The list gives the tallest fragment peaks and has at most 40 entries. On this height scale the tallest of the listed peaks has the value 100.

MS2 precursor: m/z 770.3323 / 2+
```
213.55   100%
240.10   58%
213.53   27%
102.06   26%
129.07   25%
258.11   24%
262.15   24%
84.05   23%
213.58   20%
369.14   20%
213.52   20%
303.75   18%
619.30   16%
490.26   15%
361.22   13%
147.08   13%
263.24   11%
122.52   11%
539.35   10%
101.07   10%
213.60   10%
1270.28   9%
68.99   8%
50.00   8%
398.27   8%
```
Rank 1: EQEQENYEEVSR
Estimated confidence: good, 90%
Calculated monoisotopic mass: 1538.6485 Da | Matched intensity: 40% | Backbone bonds with an ion: 4 of 11 | Protein: DUF3042 family protein (FTRO_0013780, A0A3F3GXB4) | Location: 36-47 | Precursor neutral mass: 1538.650 Da | Residues the ladder does not order: E1-Q2, E3-E8, S11-R12
Fragment matches: 84.05: immonium E-H2O | 101.07: immonium Q | 102.06: a1 | 240.10: b2-H2O | 258.11: b2 | 262.15: y2 | 361.22: y3 | 369.14: b3-H2O | 490.26: y4

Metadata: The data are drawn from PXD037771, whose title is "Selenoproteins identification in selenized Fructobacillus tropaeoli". Sample from Fructobacillus tropaeoli. Sample conditions: strain: CRL 2034; material: cell-free extract; medium: MRSf; time: 24 h growth; extract: size-exclusion chromatography selenium peak fraction, trypsin digest. The protein sample was treated with trypsin for digestion. Acquisition: HCD on Q Exactive HF.